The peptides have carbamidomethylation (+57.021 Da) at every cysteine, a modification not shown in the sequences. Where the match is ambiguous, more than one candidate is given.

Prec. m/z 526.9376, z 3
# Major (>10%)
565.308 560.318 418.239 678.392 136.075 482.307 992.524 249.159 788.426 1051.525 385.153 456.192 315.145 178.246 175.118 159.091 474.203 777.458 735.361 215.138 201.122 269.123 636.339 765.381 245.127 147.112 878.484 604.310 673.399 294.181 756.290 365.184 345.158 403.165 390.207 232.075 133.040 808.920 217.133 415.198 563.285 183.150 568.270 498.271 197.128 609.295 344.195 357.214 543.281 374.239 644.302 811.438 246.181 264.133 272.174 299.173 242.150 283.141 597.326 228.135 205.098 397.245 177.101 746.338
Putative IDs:
1. EICAIGFDLWQVK, probability 99%
PTMs: only the fixed ones
Precursor error: -0.1 ppm
Cleavages seen: 10 of 12
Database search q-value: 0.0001
Order taken from the database: E1-C3
Assignments: {"147.112": "y1", "246.181": "y2", "374.239": "y3", "560.318": "y4", "673.399": "y5", "788.426": "y6", "992.524": "y8", "403.165": "b3", "474.203": "b4", "644.302": "b6", "357.214": "y3-NH3", "385.153": "b3-H2O", "456.192": "b4-H2O", "215.138": "a2", "242.150": "internal-AIG", "345.158": "internal-ICA", "415.198": "internal-DLW", "159.091": "imm(W)"}

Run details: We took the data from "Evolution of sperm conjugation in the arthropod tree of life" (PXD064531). Conditions of this sample: organism: Cuerna striata; material: spermatostyles (pooled from several males); extract: SDS-PAGE gel slice, in-gel tryptic digest; fraction: gel slice 2. The sample was digested using trypsin. The mass spectrometer used for acquisition was Orbitrap Fusion Lumos.